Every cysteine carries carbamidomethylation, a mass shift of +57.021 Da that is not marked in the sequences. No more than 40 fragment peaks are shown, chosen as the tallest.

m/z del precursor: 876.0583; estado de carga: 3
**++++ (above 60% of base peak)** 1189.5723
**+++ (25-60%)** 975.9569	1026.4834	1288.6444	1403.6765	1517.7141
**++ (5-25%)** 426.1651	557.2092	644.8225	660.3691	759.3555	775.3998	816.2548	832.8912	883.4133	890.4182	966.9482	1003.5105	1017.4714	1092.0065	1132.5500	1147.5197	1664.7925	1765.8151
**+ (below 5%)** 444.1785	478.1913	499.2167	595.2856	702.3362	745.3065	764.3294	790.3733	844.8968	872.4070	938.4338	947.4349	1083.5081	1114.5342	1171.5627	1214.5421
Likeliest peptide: EADQMTGQTFNDVGEIDDEEKVR
Reliability: secure, 99%
Modified residues: none | Elemental formula: C107H168N30O45S | Monoisotopic mass: 2625.1501 Da | Matched intensity: 95% | Bonds covered: 15 of 22 | Measured neutral mass: 2625.153 Da | Order not shown by the fragments: E1-Q4, E19-R23
Labelled peaks:
y5	660.3691
y6	775.3998
y7	890.4182
y8	1003.5105
y9	1132.5500
y10	1189.5723
y10 2+	595.2856
y11	1288.6444
y11 2+	644.8225
y12	1403.6765
y12 2+	702.3362
y13	1517.7141
y13 2+	759.3555
y14	1664.7925
y14 2+	832.8912
y15	1765.8151
y15 2+	883.4133
y16 2+	947.4349
y17 2+	975.9569
y18 2+	1026.4834
y19 2+	1092.0065
b4	444.1785
y7-H2O	872.4070
y9-H2O	1114.5342
y10-H2O	1171.5627
y16-H2O 2+	938.4338
y17-H2O 2+	966.9482
y18-H2O 2+	1017.4714
y19-NH3 2+	1083.5081
y20-NH3 2+	1147.5197
b4-H2O	426.1651
b5-H2O	557.2092
internal-TFND	478.1913

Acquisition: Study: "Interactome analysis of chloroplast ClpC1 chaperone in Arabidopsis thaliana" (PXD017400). The sample analysed here came from Arabidopsis thaliana. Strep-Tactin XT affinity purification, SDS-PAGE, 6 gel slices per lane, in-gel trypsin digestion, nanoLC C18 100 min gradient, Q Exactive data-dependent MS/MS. Experimental condition: material: rosette leaf, StrepTactin affinity eluate. Proteins were proteolysed with trypsin. Recorded on Q Exactive.